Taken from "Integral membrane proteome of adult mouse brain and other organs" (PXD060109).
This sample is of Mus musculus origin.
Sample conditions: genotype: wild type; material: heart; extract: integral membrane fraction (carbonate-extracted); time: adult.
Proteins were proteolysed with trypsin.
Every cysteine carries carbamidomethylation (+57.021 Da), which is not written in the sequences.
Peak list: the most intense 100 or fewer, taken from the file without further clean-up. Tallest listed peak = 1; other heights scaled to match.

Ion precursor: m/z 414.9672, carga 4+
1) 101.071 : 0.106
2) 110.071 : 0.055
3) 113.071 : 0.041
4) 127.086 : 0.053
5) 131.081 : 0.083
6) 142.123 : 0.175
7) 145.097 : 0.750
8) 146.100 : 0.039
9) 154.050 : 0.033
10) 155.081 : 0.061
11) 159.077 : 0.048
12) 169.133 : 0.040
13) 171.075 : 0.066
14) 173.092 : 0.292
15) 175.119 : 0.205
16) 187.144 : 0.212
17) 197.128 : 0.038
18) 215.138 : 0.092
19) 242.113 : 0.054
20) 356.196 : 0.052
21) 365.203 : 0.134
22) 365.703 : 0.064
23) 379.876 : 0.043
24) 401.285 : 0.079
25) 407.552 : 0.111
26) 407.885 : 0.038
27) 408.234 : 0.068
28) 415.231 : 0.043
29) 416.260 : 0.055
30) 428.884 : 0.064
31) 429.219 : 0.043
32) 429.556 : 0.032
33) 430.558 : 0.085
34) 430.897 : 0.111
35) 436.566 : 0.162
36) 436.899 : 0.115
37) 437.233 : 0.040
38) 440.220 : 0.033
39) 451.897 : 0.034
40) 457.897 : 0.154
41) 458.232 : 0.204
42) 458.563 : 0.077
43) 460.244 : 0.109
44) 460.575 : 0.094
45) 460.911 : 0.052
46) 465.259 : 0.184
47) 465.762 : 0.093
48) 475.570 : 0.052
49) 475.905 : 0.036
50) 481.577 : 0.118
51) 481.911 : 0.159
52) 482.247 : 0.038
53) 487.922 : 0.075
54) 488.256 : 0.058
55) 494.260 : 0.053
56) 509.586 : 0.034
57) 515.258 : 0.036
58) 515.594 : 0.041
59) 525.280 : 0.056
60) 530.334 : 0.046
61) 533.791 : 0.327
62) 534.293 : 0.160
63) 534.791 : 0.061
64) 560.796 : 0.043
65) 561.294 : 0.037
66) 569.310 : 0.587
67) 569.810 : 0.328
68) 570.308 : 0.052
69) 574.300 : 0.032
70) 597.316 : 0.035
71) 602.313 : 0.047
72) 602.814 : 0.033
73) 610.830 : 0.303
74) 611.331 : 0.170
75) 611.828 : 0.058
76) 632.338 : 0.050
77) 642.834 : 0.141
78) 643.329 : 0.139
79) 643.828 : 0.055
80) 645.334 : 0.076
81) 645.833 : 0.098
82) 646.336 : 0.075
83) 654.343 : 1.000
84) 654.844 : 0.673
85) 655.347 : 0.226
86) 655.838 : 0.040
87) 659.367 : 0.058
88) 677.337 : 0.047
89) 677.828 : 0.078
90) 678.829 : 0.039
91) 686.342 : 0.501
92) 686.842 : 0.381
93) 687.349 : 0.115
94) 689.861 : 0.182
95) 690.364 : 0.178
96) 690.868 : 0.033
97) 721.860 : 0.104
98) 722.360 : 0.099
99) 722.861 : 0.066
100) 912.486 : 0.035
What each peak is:
- 110.071: immonium H
- 175.119: y1
- 187.144: a2
- 197.128: b2-H2O
- 215.138: b2
- 356.196: y8+++
- 379.876: y9+++
- 401.285: y3
- 408.234: y6++
- 428.884: y10+++
- 429.219: y10+++ M+1
- 429.556: y10+++ M+2
- 457.897: y11+++
- 458.232: y11+++ M+1
- 458.563: y11+++ M+2
- 465.259: y7++
- 465.762: y7++ M+1
- 481.577: y12+++
- 481.911: y12+++ M+1
- 482.247: y12+++ M+2
- 515.258: y13+++
- 515.594: y13+++ M+1
- 525.280: y8-NH3++
- 530.334: y4
- 533.791: y8++
- 534.293: y8++ M+1
- 534.791: y8++ M+2
- 560.796: y9-NH3++
- 561.294: y9-NH3++ M+1
- 569.310: y9++
- 569.810: y9++ M+1
- 570.308: y9++ M+2
- 610.830: y10-CH4SO++
- 611.331: y10-CH4SO++ M+1
- 611.828: y10-CH4SO++ M+2
- 642.834: y10++
- 654.343: y11-CH4SO++
- 654.844: y11-CH4SO++ M+1
- 655.347: y11-CH4SO++ M+2
- 659.367: y5
- 677.337: y11-H2O++
- 677.828: y11-NH3++
- 686.342: y11++
- 686.842: y11++ M+1
- 687.349: y11++ M+2
- 689.861: y12-CH4SO++
- 690.364: y12-CH4SO++ M+1
- 690.868: y12-CH4SO++ M+2
- 721.860: y12++
- 722.360: y12++ M+1
- 722.861: y12++ M+2
- 912.486: y7-NH3
Shortlist:
  ITASM[+15.9949]AHNREELLR (99%)
Modified residues: oxidation on M5
Chemical formula: C68H117N23O23S
Theoretical neutral mass: 1655.8413 Da
Precursor mass error: -1.0 ppm
Intensity explained: 66%
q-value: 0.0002
Species: Mus musculus
Order taken from the database: none